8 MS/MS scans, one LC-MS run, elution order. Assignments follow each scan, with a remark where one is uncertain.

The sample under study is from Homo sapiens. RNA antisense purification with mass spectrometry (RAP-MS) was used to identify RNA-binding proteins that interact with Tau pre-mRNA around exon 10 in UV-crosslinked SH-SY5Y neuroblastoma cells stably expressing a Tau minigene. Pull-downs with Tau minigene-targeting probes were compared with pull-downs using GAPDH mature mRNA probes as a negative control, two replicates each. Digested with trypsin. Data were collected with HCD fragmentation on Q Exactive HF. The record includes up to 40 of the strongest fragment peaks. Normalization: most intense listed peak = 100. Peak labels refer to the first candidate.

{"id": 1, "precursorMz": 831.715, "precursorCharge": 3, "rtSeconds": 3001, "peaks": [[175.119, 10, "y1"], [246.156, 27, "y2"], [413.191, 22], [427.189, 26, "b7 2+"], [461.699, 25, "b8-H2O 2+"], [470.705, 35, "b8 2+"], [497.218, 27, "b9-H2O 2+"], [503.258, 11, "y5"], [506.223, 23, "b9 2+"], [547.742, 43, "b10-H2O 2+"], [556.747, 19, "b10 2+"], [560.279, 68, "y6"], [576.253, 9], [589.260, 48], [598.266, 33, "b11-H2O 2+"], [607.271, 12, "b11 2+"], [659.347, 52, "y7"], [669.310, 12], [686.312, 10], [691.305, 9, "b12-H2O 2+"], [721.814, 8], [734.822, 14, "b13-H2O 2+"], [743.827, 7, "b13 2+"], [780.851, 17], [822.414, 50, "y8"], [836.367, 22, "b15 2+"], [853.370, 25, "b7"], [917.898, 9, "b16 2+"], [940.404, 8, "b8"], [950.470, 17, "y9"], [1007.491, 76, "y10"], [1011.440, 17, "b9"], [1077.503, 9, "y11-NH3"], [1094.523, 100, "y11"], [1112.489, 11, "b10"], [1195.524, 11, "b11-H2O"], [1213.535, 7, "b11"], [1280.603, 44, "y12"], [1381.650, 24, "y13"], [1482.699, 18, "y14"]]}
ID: NNYRN(-nh3)AHSATTWSGQYVGGAEAR (confidence 25%) / N(-nh3)NYRNAHSATTWSGQYVGGAEAR (confidence 25%) / NN(-nh3)YRNAHSATTWSGQYVGGAEAR (confidence 25%)
Positional isomers that this scan does not fully resolve.

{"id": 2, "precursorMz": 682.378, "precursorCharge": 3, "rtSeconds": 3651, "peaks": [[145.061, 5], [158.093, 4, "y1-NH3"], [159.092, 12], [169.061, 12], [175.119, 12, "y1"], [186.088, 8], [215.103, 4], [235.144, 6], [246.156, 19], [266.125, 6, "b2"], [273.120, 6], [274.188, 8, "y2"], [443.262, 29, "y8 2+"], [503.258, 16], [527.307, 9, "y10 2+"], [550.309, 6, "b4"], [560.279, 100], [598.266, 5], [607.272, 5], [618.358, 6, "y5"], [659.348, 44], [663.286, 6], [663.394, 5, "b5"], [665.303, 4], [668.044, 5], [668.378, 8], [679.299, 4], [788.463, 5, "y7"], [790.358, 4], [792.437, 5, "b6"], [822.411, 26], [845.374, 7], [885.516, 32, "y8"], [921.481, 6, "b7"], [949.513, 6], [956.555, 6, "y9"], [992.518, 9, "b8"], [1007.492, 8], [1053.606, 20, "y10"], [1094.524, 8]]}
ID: HQK(carb)IIEEAPAPGIKSEVR (confidence 90%)
Monoisotopic mass: 2044.1065 Da | Bonds covered: 12 of 17 | From protein: Methylcrotonoyl-CoA carboxylase subunit alpha, mitochondrial (MCCC1, Q96RQ3) | Residues the ladder does not order: H1-Q2, K3-I4, G12-I13, K14-E16

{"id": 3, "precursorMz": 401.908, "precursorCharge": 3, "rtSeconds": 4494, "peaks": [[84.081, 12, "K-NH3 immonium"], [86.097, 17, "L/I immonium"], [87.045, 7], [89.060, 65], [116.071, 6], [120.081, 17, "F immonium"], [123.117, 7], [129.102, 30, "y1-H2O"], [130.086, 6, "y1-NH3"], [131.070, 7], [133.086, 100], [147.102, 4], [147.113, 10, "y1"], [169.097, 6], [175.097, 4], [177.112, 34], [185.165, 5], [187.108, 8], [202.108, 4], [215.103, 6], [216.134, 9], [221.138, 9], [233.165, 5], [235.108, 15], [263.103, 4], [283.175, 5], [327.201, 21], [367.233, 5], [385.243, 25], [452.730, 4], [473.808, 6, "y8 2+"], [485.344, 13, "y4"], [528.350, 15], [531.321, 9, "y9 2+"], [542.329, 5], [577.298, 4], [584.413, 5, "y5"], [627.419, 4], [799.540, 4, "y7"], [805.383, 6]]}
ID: (carb)-VDFSKVPKLK (confidence 25%) / VDFSKVPK(carb)LK (confidence 10%)
Positional isomers that this scan does not fully resolve.

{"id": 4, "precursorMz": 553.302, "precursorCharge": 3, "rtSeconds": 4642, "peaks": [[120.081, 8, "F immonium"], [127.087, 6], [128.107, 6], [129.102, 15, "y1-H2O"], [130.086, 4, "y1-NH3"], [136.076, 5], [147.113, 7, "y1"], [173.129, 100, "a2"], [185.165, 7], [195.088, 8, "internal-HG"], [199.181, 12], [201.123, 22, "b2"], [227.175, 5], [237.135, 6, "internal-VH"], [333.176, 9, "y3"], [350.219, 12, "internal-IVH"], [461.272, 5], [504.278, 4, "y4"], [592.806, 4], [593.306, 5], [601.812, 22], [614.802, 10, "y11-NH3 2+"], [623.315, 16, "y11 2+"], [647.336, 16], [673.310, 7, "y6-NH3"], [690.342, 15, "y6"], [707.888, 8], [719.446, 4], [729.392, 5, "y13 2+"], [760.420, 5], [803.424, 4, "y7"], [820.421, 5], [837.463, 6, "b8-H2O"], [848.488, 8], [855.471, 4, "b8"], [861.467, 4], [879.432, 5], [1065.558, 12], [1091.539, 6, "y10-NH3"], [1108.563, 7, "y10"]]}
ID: TVIVHGFTLGEK(carb)GEK (confidence 75%)

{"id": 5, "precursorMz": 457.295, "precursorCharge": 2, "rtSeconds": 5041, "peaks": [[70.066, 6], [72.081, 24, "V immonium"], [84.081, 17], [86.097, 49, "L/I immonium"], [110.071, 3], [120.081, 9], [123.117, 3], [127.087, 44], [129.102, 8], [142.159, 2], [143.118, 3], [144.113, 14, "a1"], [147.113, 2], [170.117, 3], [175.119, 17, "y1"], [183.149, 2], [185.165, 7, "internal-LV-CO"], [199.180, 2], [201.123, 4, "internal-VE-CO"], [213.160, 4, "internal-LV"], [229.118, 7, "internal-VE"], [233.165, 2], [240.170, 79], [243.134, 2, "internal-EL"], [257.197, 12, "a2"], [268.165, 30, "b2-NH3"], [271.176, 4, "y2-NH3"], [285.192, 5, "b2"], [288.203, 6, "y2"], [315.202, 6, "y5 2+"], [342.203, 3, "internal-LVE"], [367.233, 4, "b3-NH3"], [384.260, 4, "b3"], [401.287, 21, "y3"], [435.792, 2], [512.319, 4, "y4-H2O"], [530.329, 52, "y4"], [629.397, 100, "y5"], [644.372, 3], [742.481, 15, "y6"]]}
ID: K(carb)LVELLR (confidence 90%)
Monoisotopic mass: 912.5757 Da | Bonds covered: 6 of 6 | Residues the ladder does not order: none

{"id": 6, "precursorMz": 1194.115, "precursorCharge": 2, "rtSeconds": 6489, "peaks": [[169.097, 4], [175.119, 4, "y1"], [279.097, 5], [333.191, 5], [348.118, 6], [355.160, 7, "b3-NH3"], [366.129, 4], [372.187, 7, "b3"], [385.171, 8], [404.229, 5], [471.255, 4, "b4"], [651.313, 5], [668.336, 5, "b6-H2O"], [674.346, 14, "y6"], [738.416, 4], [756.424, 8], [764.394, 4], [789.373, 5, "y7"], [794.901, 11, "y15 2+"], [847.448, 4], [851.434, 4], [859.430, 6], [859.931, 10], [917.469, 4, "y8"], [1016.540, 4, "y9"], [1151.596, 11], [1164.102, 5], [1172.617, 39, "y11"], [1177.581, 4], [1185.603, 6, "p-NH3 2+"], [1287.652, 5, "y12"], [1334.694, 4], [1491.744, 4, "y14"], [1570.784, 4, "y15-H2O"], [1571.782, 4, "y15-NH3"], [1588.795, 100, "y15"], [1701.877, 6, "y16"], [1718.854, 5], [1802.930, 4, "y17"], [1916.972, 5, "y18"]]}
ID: K(carb)AEVNTIPGFDGVVKDAEEAVR (confidence 80%) / (carb)-KAEVNTIPGFDGVVKDAEEAVR (confidence 10%)
Positional isomers that this scan does not fully resolve.
From protein: Propionyl-CoA carboxylase alpha chain, mitochondrial (PCCA, P05165)

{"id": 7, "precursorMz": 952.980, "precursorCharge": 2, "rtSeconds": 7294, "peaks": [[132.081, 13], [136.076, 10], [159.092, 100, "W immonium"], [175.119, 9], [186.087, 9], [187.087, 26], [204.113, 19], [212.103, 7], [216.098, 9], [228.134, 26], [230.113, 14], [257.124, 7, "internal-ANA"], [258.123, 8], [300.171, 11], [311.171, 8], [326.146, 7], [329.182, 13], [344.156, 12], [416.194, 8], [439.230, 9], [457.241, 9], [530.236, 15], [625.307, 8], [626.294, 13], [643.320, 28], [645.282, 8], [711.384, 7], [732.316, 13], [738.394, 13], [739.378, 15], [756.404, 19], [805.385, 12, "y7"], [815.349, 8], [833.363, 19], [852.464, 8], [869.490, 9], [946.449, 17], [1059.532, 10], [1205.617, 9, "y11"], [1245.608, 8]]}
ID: EANAWKSTLVGHDTFTK (confidence 60%)

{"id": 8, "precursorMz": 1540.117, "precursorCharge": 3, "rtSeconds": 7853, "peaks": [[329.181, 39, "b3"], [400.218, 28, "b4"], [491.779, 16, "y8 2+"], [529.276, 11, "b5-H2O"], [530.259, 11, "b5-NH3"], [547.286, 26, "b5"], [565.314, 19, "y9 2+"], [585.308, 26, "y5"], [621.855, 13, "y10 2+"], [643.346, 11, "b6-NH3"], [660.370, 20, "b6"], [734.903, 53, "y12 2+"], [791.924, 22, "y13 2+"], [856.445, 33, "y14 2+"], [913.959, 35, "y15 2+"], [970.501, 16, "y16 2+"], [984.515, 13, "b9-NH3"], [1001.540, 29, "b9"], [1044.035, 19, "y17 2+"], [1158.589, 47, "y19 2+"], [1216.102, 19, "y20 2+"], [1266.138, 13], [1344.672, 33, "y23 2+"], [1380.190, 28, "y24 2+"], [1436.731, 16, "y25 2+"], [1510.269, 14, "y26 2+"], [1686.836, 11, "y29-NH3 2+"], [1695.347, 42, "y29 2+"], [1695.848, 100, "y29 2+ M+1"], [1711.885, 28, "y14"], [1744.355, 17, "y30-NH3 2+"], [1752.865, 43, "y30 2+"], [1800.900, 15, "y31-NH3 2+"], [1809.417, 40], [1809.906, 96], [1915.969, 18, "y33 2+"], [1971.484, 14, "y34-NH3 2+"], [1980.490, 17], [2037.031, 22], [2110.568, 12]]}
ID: TNIAFLQNVLN(deam)NQQFLAGTVDTQFIDENPELFQLRPAQNR (confidence 75%) / TNIAFLQNVLNN(deam)QQFLAGTVDTQFIDENPELFQLRPAQNR (confidence 15%)
Positional isomers that this scan does not fully resolve.
From protein: Pyruvate carboxylase, mitochondrial (PC, P11498)